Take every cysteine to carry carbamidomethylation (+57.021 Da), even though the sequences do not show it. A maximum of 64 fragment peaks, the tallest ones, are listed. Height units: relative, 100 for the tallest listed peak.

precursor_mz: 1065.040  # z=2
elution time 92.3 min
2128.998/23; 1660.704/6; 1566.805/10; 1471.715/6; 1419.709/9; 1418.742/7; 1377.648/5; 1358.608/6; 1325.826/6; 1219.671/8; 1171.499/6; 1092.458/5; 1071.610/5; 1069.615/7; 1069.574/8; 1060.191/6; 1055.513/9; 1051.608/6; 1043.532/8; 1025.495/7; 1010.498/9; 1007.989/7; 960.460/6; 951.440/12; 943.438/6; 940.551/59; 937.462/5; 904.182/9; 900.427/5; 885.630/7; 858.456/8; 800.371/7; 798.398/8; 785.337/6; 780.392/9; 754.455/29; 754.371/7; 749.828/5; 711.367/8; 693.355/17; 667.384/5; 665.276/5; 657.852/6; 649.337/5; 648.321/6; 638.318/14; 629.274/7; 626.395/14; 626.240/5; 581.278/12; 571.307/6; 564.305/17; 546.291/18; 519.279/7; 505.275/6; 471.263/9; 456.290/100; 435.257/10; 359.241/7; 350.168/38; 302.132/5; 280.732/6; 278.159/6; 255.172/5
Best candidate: SVYITFSDFESVQGLPALR
Match probability: 99%
Competing matches: nothing close
Calculated mass: 2128.0841 Da
Matched intensity: 48%
Bond coverage: 10 of 18
From protein: SCARB2 protein (SCARB2, A6QQP4)
Residues: 276-294
Measured neutral mass: 2128.065 Da
Residues whose order the peaks leave open: S1-Y3, I4-T5, D8-F9, S11-V12, G14-L15, A17-R19
Peak annotations:
359.241  y3 +ALR
456.290  y4 +P
626.395  y6 +GL
754.455  y7 +Q
940.551  y9 +SV
1069.615  y10 +E
1418.742  y13 +SDF
350.168  b3 +SVY
564.305  b5 +IT
711.367  b6 +F
798.398  b7 +S
546.291  b5-H2O
693.355  b6-H2O
780.392  b7-H2O

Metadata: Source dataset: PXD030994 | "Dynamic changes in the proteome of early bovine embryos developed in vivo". The origin of the sample is Bos taurus. For digestion, trypsin was used. Run on timsTOF Pro.